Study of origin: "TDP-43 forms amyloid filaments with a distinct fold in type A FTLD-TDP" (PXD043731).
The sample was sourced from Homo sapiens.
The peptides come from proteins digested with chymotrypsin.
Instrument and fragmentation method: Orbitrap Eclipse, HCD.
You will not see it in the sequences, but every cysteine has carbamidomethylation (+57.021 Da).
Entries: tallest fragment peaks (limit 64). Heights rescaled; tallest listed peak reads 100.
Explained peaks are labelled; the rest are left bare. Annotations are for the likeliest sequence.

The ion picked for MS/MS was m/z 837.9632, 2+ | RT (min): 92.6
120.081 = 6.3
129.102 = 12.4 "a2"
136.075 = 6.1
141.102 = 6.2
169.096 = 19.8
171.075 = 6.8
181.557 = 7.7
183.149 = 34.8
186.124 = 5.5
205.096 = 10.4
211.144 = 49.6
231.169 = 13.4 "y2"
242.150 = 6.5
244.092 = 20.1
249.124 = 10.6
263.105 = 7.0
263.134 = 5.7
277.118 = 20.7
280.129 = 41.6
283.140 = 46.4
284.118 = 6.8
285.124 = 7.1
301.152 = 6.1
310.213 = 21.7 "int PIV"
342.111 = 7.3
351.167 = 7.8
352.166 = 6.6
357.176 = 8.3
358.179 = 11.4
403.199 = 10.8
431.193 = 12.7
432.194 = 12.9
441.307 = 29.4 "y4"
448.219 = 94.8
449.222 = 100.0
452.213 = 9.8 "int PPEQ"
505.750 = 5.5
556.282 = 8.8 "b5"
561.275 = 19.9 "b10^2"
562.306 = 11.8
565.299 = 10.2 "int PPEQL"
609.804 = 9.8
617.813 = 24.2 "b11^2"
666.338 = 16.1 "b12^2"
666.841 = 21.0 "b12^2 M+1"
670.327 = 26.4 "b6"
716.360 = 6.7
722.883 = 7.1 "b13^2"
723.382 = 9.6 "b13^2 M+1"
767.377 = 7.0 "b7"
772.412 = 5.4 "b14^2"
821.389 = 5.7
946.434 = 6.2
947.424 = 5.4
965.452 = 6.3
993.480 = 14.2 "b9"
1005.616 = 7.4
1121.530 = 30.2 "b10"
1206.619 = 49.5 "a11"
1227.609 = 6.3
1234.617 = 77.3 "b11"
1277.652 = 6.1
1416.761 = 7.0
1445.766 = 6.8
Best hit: GVENRNPPEQLPIVL (confidence 99%)
Modifications: none
Elemental formula: C74H123N21O23
Cleavages seen: 9 of 14
Species: Homo sapiens
Observed mass: 1673.912 Da
Stretches of unproven order: G1-R5, P8-E9